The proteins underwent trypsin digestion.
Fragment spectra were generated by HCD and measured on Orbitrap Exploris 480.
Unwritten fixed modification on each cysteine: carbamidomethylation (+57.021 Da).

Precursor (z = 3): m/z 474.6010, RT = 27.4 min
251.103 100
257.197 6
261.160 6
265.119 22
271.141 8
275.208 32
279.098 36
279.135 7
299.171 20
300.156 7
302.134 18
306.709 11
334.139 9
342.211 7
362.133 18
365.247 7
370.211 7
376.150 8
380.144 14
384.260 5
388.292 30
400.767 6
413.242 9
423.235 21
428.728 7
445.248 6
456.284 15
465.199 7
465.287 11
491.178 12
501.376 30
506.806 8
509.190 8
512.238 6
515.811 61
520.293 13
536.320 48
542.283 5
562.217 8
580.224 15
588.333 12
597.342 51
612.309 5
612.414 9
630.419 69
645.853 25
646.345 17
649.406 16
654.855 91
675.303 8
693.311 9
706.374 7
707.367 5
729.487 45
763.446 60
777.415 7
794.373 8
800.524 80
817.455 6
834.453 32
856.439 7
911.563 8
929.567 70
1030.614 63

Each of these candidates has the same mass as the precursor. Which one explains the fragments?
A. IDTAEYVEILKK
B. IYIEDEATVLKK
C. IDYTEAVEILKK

Option C, IDYTEAVEILKK. Match counts for b and y ions: 9 for A, 3 for B and 15 for C.

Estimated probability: 99%
Assigned peaks: int. DY-CO 251.103, y2-H2O 257.197, int. YT 265.119, y2 275.208, int. DY 279.098, int. EAV 300.156, int. TEA 302.134, y5-H2O 2+ 306.709, int. DYT-H2O 362.133, y6 2+ 365.247, int. DYT 380.144, y3 388.292, y7 2+ 400.767, int. AVEI 413.242, y8-H2O 2+ 456.284, int. YTEA 465.199, y8 2+ 465.287, y4 501.376, y9-H2O 2+ 506.806, int. DYTE 509.190, y9 2+ 515.811, y10-H2O 2+ 588.333, y10 2+ 597.342, y5-H2O 612.414, y5 630.419, y11-H2O 2+ 645.853, y11-NH3 2+ 646.345, y11 2+ 654.855, b6-H2O 675.303, b6 693.311, y6 729.487, y7 800.524, y8-H2O 911.563, y8 929.567, y9 1030.614
Probable co-eluting peptide: LANILFTR, charge 2, m/z 474.29; its peaks: b3 299.171, y3 423.235, y4 536.320, y5 649.406, y6 763.446